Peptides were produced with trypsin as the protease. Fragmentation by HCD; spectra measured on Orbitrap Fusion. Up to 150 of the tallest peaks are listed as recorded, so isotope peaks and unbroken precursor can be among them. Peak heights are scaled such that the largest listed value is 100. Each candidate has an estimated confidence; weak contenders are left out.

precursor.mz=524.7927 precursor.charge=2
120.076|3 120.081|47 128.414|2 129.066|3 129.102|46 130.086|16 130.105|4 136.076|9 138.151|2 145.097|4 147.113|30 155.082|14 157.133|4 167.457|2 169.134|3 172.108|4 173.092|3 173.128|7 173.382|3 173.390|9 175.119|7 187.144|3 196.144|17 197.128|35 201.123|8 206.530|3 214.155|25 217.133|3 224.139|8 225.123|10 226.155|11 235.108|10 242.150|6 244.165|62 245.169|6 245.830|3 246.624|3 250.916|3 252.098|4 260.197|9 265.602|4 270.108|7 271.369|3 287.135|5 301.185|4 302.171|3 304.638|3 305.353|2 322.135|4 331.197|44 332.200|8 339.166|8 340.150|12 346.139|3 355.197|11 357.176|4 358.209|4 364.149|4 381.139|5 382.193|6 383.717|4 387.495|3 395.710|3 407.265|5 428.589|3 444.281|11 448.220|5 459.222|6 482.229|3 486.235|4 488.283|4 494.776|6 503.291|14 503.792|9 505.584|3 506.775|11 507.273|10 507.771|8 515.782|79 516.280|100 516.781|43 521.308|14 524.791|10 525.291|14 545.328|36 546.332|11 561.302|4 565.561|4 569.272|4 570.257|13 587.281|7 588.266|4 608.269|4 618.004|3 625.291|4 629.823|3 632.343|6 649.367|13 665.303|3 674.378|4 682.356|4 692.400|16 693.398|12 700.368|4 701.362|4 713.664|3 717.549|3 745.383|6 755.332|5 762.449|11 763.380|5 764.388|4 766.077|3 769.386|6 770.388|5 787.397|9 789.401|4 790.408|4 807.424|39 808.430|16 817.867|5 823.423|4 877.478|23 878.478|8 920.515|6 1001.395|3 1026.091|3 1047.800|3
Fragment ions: {"120.08": "imm F", "129.10": "y(1)-H2O", "130.09": "y(1)-NH3", "130.11": "y(1)-H2O 13C", "147.11": "y(1)", "172.11": "b(1)", "260.20": "y(2)", "270.11": "b(2)-NH3", "287.14": "b(2)", "357.18": "int. DLQ", "407.27": "y(3)", "516.28": "parent-NH3^2+", "516.78": "parent-NH3^2+ 13C", "521.31": "y(4)", "524.79": "parent^2+", "625.29": "b(5)-NH3", "632.34": "y(5)-NH3", "649.37": "y(5)", "762.45": "y(6)", "877.48": "y(7)", "878.48": "y(7) 13C"}
ID: (carb)-KDLQNFLK (90%)
Molecular formula: C47H77N13O14 | Calculated monoisotopic mass: 1047.5713 Da | Error: -0.4 ppm | Bonds covered: 7 of 7 | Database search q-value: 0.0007 | Precursor neutral mass: 1047.571 Da